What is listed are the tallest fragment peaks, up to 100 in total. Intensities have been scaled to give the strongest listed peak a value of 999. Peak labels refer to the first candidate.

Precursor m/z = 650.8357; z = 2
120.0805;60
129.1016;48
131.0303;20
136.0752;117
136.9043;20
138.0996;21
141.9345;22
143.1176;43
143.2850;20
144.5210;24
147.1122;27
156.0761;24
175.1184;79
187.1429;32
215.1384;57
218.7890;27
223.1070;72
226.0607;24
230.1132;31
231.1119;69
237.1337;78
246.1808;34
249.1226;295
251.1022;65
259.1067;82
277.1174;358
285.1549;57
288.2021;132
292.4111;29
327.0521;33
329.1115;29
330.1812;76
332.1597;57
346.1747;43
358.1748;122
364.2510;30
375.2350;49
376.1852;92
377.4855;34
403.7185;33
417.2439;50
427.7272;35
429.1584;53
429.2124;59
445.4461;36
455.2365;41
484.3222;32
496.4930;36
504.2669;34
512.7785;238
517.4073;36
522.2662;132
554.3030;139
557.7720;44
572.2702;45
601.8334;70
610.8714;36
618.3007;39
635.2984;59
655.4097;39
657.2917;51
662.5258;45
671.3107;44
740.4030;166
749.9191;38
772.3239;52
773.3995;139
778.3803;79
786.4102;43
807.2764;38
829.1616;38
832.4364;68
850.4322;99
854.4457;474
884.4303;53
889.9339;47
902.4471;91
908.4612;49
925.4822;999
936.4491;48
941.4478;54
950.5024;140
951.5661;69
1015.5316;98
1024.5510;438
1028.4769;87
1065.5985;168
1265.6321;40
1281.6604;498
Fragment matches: {"175.1184": "y1", "288.2021": "y2", "417.2439": "y3", "554.3030": "y4", "740.4030": "y6", "854.4457": "y7", "427.7272": "y7^2", "925.4822": "y8", "1024.5510": "y9", "512.7785": "y9^2", "277.1174": "b2", "376.1852": "b3", "884.4303": "b8", "908.4612": "y8-17", "504.2669": "y9-17^2", "259.1067": "b2-18", "358.1748": "b3-18", "429.2124": "b4-18", "249.1226": "a2", "285.1549": "int(VAN)", "120.0805": "F immonium"}
Candidate peptides: {"EFVANVSHELR": 0.99}
Modifications: none; Chemical formula: C57H89N17O18; Calculated monoisotopic mass: 1299.6571 Da; Mass error: -0.2 ppm; Neutral mass: 1299.657 Da

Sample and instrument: Taxonomy: Staphylococcus aureus. The study asks how host-mediated stress (acidic pH, neutrophils, murine abscesses) and antibiotic treatment promote antibiotic-tolerant persisters in Staphylococcus aureus. Proteomics of insoluble protein fractions was used to link protein aggregation with dormancy and regrowth. Conditions of this sample: extract: insoluble protein fraction, trypsin digest. The protease here was trypsin. Run on Q Exactive.